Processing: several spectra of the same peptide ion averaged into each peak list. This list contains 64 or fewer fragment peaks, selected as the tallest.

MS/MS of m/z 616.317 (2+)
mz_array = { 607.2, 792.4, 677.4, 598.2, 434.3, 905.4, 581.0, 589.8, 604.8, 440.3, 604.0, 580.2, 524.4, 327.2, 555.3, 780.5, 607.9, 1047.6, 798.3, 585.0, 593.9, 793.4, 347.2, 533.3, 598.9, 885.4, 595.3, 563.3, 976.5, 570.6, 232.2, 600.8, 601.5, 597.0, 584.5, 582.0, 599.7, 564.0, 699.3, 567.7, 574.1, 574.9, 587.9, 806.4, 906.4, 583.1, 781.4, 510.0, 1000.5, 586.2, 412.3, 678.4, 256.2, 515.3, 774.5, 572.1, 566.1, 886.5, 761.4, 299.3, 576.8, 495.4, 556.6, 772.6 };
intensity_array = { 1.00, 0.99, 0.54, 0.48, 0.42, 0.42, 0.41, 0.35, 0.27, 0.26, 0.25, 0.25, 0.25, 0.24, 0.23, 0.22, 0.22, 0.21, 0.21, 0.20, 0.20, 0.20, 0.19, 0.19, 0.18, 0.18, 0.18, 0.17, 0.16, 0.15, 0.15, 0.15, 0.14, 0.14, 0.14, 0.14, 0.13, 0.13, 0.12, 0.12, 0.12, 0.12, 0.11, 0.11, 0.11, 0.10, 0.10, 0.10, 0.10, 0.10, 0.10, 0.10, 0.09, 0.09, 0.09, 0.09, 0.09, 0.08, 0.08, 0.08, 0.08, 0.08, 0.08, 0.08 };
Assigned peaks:
232.2 y2
347.2 y3
434.3 y4
533.3 y5
677.4 y7
792.4 y8
905.4 y9
976.5 y10
1047.6 y11
524.4 y11++
581.0 y12++
256.2 b3
327.2 b4
440.3 b5
555.3 b6
699.3 b8
885.4 b10
1000.5 b11
780.5 b9-H2O
299.3 a4
412.3 a5
515.3 y5-H2O or y11-H2O++
607.2 parent-H2O++
678.4 y7 M+1
781.4 b9-H2O M+1
793.4 y8 M+1
886.5 b10 M+1
906.4 y9 M+1
Proposed peptide: AIAAIDGSVSDGR, secure
Mods: none
Chemical formula: C50H86N16O20
Calculated monoisotopic mass: 1230.6204 Da
Matched intensity: 56%
Bonds covered: 10 of 12
Protein: Putative general negative regulator of transcription C16C9.04c (SPAC16C9.04c, Q09818)
Order taken from the database: G7-S8, G12-R13

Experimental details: organism=Schizosaccharomyces pombe. Fragmentation was done with CID. The fragment scans are low resolution (about ±0.5 m/z).